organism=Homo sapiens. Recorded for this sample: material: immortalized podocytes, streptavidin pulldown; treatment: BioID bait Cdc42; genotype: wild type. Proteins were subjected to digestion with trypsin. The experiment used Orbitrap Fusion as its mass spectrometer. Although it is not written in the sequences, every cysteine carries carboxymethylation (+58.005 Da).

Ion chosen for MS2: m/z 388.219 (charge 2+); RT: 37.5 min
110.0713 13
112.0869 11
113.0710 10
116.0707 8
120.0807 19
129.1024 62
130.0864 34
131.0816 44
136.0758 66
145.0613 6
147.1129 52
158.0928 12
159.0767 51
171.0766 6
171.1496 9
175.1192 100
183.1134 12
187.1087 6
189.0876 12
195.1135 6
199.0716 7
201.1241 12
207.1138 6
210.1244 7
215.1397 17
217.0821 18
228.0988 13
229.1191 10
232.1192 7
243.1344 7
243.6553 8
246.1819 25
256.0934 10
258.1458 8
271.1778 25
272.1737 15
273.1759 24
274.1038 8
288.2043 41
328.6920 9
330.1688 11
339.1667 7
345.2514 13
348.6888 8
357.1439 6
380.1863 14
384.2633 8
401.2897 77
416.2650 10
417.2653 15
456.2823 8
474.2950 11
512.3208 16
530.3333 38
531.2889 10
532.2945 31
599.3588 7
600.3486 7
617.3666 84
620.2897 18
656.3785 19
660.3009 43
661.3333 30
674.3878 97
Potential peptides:
  TGSEIIR | 99%
Modifications: none
Share of listed intensity explained: 54%
Bonds covered: 6 of 6
From protein: Synaptotagmin-like protein 4 (SYTL4, Q96C24)
Organism: Homo sapiens
Order taken from the database: none
Interpreted peaks:
112.09 R-17 immonium
131.08 a2
145.06 GS internal
158.09 y1-17
159.08 b2
175.12 y1
189.09 SE-28 internal
199.07 SE-18 internal
215.14 EI-28 internal
217.08 SE internal
228.10 b3-18
243.13 EI internal
256.09 GSE-18 internal
271.18 y2-17
274.10 GSE internal
288.20 y2
328.69 y6-18^2
330.17 SEI internal
357.14 b4-18
384.26 y3-17
401.29 y3
512.32 y4-18
530.33 y4
599.36 y5-18
617.37 y5
656.38 y6-18
674.39 y6